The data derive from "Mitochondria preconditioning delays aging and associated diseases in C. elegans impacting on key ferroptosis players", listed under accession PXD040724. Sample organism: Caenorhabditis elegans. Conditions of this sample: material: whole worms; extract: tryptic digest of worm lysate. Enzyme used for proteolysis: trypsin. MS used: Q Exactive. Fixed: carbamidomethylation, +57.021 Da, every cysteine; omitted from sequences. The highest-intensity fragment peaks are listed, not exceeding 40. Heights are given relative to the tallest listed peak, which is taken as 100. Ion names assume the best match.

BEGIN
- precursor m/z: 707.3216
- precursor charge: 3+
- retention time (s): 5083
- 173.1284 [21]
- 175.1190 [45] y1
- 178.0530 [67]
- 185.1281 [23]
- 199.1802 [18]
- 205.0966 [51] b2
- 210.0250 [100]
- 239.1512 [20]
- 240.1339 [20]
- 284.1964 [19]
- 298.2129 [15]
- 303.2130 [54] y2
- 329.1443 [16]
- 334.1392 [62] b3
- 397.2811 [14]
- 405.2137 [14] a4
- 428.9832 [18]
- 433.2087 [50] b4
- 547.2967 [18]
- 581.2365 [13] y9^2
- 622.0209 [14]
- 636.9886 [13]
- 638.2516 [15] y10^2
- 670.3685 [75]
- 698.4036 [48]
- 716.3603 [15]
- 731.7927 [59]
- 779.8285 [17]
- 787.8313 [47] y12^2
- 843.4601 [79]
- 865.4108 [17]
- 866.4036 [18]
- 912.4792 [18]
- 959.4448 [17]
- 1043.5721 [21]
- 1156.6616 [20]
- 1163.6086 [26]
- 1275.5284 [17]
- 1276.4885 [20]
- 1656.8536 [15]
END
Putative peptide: FGEVILWNESDCDHDKR
Confidence in the match: 0.99
Error: +0.0 ppm; Backbone bonds with an ion: 8 of 16; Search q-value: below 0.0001; Taxon: Caenorhabditis elegans; Neutral mass: 2118.943 Da; Residues whose order the peaks leave open: F1-G2, L6-W7, E9-D15